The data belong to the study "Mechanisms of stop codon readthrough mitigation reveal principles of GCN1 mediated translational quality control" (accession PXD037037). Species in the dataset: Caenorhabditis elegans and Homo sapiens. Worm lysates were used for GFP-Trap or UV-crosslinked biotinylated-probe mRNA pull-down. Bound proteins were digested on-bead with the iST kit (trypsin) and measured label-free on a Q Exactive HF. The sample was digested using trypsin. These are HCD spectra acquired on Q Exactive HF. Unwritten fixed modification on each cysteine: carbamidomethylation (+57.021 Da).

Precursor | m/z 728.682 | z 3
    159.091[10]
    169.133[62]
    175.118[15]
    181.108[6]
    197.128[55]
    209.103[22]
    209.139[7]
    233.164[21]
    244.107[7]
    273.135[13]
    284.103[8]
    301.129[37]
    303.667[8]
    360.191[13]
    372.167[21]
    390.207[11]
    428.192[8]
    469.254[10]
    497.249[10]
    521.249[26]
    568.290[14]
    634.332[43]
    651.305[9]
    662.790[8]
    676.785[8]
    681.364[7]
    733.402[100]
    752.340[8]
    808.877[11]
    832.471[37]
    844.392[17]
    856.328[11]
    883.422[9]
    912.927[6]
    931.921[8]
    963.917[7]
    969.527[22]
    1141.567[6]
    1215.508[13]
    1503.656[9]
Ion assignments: 169.133 (a2), 175.118 (y1), 181.108 (HA-CO internal), 197.128 (b2), 209.103 (HA internal), 273.135 (YH-CO internal), 301.129 (YH internal), 360.191 (b3), 372.167 (YHA internal), 390.207 (y3), 469.254 (a4), 497.249 (b4), 521.249 (y4), 568.290 (b5), 634.332 (y5), 651.305 (y11^2), 676.785 (b12^2), 681.364 (b6), 733.402 (y6), 752.340 (y13^2), 808.877 (y14^2), 832.471 (y7), 844.392 (y15^2), 883.422 (b8), 912.927 (y16^2), 969.527 (y8), 1141.567 (y10), 1215.508 (b11), 1503.656 (y13)
Peptide candidates: {"PVYHALSDCGDHVVIMNTR": "almost certain, 99%"}
PTMs: only the fixed ones
Monoisotopic mass: 2183.0252 Da
From protein: Large ribosomal subunit protein uL13m (MRPL13, Q9BYD1)
Protein's organism: Homo sapiens
Observed mass: 2183.024 Da
Stretches of unproven order: P1-V2, S7-D8, G10-D11, N17-T18